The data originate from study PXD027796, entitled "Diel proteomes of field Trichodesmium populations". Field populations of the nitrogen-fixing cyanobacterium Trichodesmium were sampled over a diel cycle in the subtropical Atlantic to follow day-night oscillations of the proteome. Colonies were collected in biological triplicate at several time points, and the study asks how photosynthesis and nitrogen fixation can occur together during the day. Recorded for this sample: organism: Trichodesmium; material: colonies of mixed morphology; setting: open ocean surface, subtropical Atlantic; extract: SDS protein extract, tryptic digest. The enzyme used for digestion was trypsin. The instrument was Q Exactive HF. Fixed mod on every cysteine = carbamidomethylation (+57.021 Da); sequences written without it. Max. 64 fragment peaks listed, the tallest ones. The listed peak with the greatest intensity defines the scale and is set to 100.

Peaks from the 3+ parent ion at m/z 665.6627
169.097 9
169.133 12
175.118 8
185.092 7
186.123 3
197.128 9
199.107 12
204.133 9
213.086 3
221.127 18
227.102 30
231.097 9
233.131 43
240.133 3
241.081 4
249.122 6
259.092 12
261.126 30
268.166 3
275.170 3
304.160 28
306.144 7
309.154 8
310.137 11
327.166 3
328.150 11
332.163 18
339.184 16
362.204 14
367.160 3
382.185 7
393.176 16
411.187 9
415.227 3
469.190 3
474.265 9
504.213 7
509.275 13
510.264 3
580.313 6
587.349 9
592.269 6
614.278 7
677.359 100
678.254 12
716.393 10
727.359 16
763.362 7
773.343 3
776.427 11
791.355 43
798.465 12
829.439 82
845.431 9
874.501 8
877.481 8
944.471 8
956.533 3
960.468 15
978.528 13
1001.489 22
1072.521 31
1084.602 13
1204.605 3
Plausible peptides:
* TGDKM[+15.9949]EIPETTVPAFSAGK (prob. 99%)
Precursor mass error: -0.2 ppm | Backbone bonds with an ion: 10 of 18 | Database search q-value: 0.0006 | Measured neutral mass: 1993.966 Da
Fragment ions:
186.123 y2-18
204.133 y2
268.166 int. VPA
275.170 y3
306.144 int. AFS
310.137 int. PET-18
328.150 int. PET
339.184 y7^2
362.204 y4
509.275 y5
580.313 y6
614.278 b6-64
677.359 y7
727.359 b7-64
763.362 a7
773.343 b7-18
776.427 y8
791.355 b7
877.481 y9
978.528 y10
1204.605 y12